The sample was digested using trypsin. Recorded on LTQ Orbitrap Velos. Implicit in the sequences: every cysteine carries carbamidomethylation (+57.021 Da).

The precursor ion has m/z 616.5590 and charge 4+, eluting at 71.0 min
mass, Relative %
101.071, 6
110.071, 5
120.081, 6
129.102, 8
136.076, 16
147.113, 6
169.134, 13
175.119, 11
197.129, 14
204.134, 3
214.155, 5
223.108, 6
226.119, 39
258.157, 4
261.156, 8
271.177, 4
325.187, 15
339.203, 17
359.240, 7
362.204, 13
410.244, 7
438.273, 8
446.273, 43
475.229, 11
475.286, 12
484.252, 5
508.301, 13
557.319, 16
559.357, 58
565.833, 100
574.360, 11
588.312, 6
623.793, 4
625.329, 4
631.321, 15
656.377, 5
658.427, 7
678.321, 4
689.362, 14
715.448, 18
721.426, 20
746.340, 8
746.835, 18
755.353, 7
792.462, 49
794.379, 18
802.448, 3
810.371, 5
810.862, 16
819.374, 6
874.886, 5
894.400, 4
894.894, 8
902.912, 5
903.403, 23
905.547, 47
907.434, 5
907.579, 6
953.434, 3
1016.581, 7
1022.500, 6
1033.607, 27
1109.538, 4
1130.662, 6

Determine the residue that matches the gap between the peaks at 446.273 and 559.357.
It works out to 113.084, which fits leucine or isoleucine (L/I) (residue mass 113.084).

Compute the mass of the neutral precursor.
It comes to 2462.207 Da, via (m/z − 1.00728) × 4.

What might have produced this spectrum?
TRPEFYLN(+0.98)SHMDQQGVISAIR
Estimated confidence: very likely

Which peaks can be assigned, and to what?
101.071 -> imm. Q, 110.071 -> imm. H, 120.081 -> imm. F, 136.076 -> imm. Y, 175.119 -> y(1), 258.157 -> b(2), 271.177 -> y(2)-NH3, 359.240 -> y(3), 446.273 -> y(4), 484.252 -> b(4), 559.357 -> y(5), 623.793 -> b(10)++, 631.321 -> b(5), 658.427 -> y(6), 715.448 -> y(7), 746.835 -> b(12)++, 794.379 -> b(6), 810.862 -> b(13)++, 874.886 -> b(14)++, 894.400 -> b(15)-H2O++, 894.894 -> b(15)-NH3++, 903.403 -> b(15)++, 1022.500 -> b(8), 1109.538 -> b(9)

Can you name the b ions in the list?
b2, b4, b5, b6, b8, b9, b10, b12, b13, b14 and b15.

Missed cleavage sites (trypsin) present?
No.

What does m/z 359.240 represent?
For m/z 359.240, the assignment is y(3): the last 3 residues (AIR), charge 1+.